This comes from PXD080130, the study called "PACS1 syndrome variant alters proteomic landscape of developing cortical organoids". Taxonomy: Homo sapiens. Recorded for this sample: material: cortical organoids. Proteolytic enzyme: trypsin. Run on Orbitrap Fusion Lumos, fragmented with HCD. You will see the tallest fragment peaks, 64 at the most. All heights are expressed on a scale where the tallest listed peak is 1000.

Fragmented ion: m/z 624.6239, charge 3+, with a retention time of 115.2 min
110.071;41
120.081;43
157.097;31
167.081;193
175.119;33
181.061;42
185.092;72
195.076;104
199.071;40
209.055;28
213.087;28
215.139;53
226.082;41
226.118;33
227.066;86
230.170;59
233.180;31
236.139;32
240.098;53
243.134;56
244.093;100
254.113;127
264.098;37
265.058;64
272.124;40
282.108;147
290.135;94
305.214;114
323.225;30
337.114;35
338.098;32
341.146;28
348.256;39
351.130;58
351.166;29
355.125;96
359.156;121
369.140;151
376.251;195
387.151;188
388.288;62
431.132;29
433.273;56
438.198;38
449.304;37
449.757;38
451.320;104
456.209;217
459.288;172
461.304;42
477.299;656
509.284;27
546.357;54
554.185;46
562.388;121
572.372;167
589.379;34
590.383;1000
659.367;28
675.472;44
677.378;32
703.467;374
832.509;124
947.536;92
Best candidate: [TMTpro]-ATLLEDQQDPS[Phospho]PSS
Estimated confidence: strong
Formula: C69[13C]7H124N17[15N]2O33P | Precursor mass error: -1.2 ppm | Cleavages seen: 8 of 13 | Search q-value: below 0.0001 | Protein: Echinoderm microtubule-associated protein-like 4 (EML4, Q9HC35) | Location: 968-981 | Taxon: Homo sapiens | Order not shown by the fragments: Q7-D9, P10-S11, P12-S14
Peak labels: 157.097 (internal PS-CO); 167.081 (internal PS-H2O); 185.092 (internal PS); 213.087 (internal DP); 215.139 (internal TL); 243.134 (internal LE); 244.093 (internal DQ); 265.058 (internal PS[Phospho]); 272.124 (y3-H2O); 290.135 (y3); 305.214 (intact tag); 341.146 (internal QDP); 348.256 (a1); 359.156 (y4-H3PO4); 376.251 (b1); 449.304 (a2); 456.209 (y5-H3PO4); 459.288 (b2-H2O); 477.299 (b2); 554.185 (y5); 562.388 (a3); 572.372 (b3-H2O); 590.383 (b3); 675.472 (a4); 703.467 (b4); 832.509 (b5); 947.536 (b6)